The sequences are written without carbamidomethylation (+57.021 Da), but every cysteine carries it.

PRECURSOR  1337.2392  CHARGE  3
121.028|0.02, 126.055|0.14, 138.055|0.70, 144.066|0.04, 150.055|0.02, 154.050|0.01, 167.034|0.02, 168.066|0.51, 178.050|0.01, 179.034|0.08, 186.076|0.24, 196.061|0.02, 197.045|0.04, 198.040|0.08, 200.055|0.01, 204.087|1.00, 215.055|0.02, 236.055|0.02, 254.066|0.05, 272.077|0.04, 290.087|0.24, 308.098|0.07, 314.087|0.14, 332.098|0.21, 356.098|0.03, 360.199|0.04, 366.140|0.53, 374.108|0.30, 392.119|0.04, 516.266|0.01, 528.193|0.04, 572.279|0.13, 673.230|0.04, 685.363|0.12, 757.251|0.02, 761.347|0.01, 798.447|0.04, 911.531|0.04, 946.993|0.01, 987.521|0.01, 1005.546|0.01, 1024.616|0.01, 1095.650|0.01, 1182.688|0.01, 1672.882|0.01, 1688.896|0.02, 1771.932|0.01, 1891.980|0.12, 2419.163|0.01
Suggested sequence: YTGNASALLILPDQGR with an N-glycan of about 2320 Da, composition not settled, taking the precursor as the M+1 isotope peak
Estimated confidence: 90%
Observed mass: 4008.696 Da
Matched peaks: 204.087: oxonium HexNAc, 138.055: oxonium HexNAc fragment, 366.140: oxonium HexHexNAc, 168.066: oxonium HexNAc-2H2O, 186.076: oxonium HexNAc-H2O, 572.279: y5, 1891.980: Y1, 685.363: y6, 144.066: oxonium HexNAc fragment, 360.199: y3, 798.447: y7, 911.531: y8, 528.193: oxonium Hex2HexNAc, 1688.896: Y0, 1024.616: y9, 987.521: b10-NH3, 1182.688: y11, 761.347: b8-NH3, 2419.163: Y4, 1095.650: y10

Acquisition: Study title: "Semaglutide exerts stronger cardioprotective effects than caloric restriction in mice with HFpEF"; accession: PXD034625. The sample was sourced from Mus musculus. Sample conditions: material: blood plasma. The peptides result from digestion with trypsin. For these spectra the fragmentation method was HCD.